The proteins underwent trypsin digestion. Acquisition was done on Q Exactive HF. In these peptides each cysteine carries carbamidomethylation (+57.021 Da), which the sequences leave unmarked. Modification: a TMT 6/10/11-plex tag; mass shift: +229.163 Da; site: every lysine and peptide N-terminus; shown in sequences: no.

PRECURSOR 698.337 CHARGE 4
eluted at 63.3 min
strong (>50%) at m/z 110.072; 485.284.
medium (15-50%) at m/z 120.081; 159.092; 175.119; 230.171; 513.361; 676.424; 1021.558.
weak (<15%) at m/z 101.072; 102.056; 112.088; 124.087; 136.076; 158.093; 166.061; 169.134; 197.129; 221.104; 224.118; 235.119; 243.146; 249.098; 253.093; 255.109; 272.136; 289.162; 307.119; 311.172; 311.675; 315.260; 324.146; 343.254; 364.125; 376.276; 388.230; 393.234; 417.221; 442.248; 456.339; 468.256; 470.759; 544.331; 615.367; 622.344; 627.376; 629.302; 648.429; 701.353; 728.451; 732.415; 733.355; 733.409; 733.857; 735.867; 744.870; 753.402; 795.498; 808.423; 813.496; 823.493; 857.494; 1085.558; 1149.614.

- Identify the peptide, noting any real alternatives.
  ILGYFM[Oxidation]DQHDSVESDWHPVNR
Match probability: 99%

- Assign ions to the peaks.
  * 101.072 = Imm-Q
* 102.056 = Imm-E
* 110.072 = Imm-H
* 112.088 = Imm-R-NH3
* 120.081 = Imm-F
* 136.076 = Imm-Y
* 158.093 = y1-NH3
* 159.092 = Imm-W
* 169.134 = int(PV-CO)
* 175.119 = y1
* 197.129 = int(PV)
* 230.171 = whole tag
* 235.119 = int(HP)
* 243.146 = y4²⁺
* 253.093 = int(HD)
* 272.136 = y2-NH3
* 289.162 = y2
* 311.172 = int(PVN)
* 311.675 = y5²⁺
* 315.260 = a1
* 324.146 = int(WH)
* 343.254 = b1
* 388.230 = y3
* 456.339 = b2
* 468.256 = y4-NH3
* 485.284 = y4
* 513.361 = b3
* 622.344 = y5
* 648.429 = a4
* 676.424 = b4
* 733.355 = b10²⁺
* 733.857 = b10²⁺+i
* 795.498 = a5
* 808.423 = y6
* 823.493 = b5
* 1021.558 = b7-CH4SO
* 1085.558 = b7
* 1149.614 = b8-CH4SO

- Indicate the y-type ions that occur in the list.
  y1, y2, y3, y4, y5 and y6.

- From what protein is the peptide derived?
  Myomesin-3 (Myom3, A2ABU4), residues 733 to 753.

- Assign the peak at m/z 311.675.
  The peak at m/z 311.675 is y5²⁺: the last 5 residues (HPVNR), charge 2+.